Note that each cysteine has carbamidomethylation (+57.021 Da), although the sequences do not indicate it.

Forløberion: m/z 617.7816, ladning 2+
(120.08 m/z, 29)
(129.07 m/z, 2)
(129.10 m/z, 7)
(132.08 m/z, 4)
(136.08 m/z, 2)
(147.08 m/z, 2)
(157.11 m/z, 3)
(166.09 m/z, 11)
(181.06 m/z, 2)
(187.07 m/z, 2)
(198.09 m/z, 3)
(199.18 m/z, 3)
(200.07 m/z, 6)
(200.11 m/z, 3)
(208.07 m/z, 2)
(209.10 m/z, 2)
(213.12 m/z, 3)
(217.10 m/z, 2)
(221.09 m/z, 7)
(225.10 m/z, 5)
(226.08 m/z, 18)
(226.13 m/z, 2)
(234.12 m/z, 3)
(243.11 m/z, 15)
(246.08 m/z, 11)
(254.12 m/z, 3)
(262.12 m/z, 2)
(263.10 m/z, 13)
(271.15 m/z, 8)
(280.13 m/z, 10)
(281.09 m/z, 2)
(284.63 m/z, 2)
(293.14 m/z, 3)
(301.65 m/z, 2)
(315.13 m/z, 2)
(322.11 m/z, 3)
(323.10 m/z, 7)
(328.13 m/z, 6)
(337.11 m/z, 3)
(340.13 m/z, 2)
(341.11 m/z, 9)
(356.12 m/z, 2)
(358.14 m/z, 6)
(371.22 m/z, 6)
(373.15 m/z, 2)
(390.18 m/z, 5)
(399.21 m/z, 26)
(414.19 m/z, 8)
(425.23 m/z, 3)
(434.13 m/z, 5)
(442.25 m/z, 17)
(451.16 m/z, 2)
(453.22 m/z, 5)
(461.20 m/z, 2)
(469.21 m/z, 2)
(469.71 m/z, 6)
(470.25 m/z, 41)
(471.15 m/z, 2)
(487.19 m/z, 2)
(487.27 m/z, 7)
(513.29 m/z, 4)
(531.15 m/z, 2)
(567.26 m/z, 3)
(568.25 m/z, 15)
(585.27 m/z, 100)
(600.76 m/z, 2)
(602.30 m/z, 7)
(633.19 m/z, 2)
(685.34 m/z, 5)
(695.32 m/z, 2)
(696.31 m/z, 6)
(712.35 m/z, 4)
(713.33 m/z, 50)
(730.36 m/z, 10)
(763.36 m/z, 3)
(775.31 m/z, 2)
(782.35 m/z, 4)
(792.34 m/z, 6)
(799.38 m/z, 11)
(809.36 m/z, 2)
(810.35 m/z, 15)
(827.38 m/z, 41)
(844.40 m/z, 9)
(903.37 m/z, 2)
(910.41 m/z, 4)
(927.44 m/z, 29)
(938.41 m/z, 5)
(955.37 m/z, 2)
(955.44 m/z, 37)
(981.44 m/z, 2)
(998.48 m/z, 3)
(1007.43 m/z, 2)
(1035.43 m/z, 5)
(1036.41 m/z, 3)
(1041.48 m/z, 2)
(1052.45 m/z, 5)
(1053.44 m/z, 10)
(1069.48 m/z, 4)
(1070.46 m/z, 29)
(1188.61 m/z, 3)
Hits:
1. RNQADQNQNF - 99%
Formula: C49H75N19O19
Explained intensity: 67%
Taxon: Caenorhabditis elegans
Neutral mass: 1233.549 Da
Order not fixed by the main ion series: R1-N2
Ions assigned:
F immonium: 120.08
y1: 166.09
internal-AD: 187.07
internal-NQ: 243.11
b2-NH3: 254.12
y2-H2O: 262.12
y2-NH3: 263.10
b2: 271.15
y2: 280.13
b5-NH3 2+: 284.63
b5 2+: 293.14
internal-QAD: 315.13
internal-DQN: 358.14
a3: 371.22
y3-H2O: 390.18
b3: 399.21
b7 2+: 414.19
a4: 442.25
b4-NH3: 453.22
b8-H2O 2+: 469.21
b8-NH3 2+: 469.71
b4: 470.25
b5-H2O: 567.26
b5-NH3: 568.25
b5: 585.27
a6: 685.34
b6-H2O: 695.32
b6-NH3: 696.31
b6: 713.33
a7: 799.38
b7-H2O: 809.36
b7-NH3: 810.35
b7: 827.38
a8: 927.44
b8-NH3: 938.41
b8: 955.44
a9: 1041.48
b9-NH3: 1052.45
b9: 1069.48

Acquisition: Species: Caenorhabditis elegans. Meiotic nuclei isolated from young adults; anti-HA immunoprecipitation of SYP-4::HA, SDS-PAGE, in-gel trypsin or chymotrypsin digestion; nanoLC C18 (HSS T3) coupled to Orbitrap Fusion Lumos, positive mode, data-dependent MS/MS; Mascot search with phospho (STY). Sample details: strain: syp-4::ha(ie29); gfp::cosa-1(meIs8); genotype: HA-tagged SYP-4, GFP-tagged COSA-1; material: meiotic nuclei from germline; time: young adult (48 hours after L1); medium: peptone-enriched nematode growth medium with E. coli OP50; treatment: bait: anti-HA antibody (SYP-4::HA); extract: anti-HA immunoprecipitation, in-gel digestion. The protease used was chymotrypsin.